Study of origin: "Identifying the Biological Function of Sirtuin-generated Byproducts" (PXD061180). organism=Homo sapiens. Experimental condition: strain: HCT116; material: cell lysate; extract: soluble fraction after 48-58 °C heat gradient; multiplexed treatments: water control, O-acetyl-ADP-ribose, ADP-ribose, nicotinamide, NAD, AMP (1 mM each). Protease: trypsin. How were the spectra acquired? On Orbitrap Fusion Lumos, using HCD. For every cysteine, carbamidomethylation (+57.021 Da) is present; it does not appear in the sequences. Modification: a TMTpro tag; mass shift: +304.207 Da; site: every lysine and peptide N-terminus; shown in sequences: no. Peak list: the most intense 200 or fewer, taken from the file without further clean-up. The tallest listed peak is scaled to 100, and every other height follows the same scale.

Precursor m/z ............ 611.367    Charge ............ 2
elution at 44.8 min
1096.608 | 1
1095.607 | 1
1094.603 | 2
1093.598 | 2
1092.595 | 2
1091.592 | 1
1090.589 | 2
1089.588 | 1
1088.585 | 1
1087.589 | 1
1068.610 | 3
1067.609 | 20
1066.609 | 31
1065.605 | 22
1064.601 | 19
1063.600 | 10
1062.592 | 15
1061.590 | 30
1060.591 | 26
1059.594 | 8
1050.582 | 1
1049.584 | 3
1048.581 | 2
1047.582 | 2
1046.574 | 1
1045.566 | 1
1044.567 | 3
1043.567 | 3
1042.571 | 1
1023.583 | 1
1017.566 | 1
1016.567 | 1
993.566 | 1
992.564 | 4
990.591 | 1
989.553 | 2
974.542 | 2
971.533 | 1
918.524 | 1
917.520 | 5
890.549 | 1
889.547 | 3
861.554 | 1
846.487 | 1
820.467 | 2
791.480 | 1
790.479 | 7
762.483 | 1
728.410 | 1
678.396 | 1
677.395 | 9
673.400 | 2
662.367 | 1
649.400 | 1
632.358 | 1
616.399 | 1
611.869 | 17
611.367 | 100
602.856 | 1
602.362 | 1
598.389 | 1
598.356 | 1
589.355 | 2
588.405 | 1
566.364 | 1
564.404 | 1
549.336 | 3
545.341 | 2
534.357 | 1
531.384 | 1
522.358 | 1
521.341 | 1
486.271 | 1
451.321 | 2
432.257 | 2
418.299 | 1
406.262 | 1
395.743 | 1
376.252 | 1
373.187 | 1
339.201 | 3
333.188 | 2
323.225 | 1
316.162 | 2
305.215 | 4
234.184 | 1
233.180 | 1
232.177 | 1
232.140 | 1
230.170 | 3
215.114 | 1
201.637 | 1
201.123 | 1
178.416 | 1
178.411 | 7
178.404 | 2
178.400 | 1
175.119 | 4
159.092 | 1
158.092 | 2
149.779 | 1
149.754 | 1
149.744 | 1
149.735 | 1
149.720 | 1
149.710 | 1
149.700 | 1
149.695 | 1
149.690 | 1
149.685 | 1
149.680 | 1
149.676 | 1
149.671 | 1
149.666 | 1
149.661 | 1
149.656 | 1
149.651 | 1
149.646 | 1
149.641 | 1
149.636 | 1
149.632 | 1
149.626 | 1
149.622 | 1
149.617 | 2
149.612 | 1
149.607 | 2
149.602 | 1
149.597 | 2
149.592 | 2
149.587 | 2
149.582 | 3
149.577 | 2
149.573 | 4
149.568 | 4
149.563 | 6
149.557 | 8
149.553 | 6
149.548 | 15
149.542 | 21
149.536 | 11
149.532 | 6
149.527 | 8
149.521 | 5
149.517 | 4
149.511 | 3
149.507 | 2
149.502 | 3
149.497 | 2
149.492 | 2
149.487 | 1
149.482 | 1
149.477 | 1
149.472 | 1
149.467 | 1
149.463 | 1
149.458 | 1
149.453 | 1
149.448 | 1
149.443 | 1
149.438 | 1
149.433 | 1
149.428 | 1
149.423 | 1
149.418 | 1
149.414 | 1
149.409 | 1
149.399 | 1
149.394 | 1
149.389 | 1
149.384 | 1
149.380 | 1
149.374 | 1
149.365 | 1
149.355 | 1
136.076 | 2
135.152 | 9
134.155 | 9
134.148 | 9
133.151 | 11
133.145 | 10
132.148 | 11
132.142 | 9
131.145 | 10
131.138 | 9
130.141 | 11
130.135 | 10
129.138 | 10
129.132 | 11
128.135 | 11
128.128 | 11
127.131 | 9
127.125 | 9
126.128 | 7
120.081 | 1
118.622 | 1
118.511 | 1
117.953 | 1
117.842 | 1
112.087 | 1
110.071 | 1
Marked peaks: y1+ = 175.12, y2+ = 232.14, y3+ = 333.19, y4+ = 432.26, y5+ = 545.34, y6+ = 673.40, y7+ = 820.47, b2+ = 549.34, b3+ = 677.40, b4+ = 790.48, b5+ = 889.55, b6+ = 990.59, y1-NH3+ = 158.09, y2-NH3+ = 215.11, y3-NH3+ = 316.16, a2+ = 521.34, a3+ = 649.40, a4+ = 762.48, a5+ = 861.55, p-H2O++ = 602.36, p-NH3++ = 602.86, p++ = 611.37, imm R-NH3 = 112.09, imm F = 120.08, tag ion = 305.22, reporter ion = 126.13, reporter ion = 127.13, reporter ion = 127.13, reporter ion = 128.13, reporter ion = 128.14, reporter ion = 129.13, reporter ion = 129.14, reporter ion = 130.14, reporter ion = 130.14, reporter ion = 131.14, reporter ion = 131.15, reporter ion = 132.14, reporter ion = 132.15, reporter ion = 133.15, reporter ion = 133.15, reporter ion = 134.15, reporter ion = 134.16, reporter ion = 135.15, p++ isotope = 611.87, b3+ isotope = 678.40, b4+ isotope = 791.48, b5+ isotope = 890.55
Candidate sequences:
- PFQLVTGR (probable)
PTMs: only the fixed ones
Formula: C50[13C]7H93N13[15N]2O14
Intensity explained: 44%
Bond coverage: 7 of 7
Protein: Alcohol dehydrogenase class-3 (ADH5, P11766)
Protein positions: 305-312
Organism: Homo sapiens
Residues the ladder does not order: none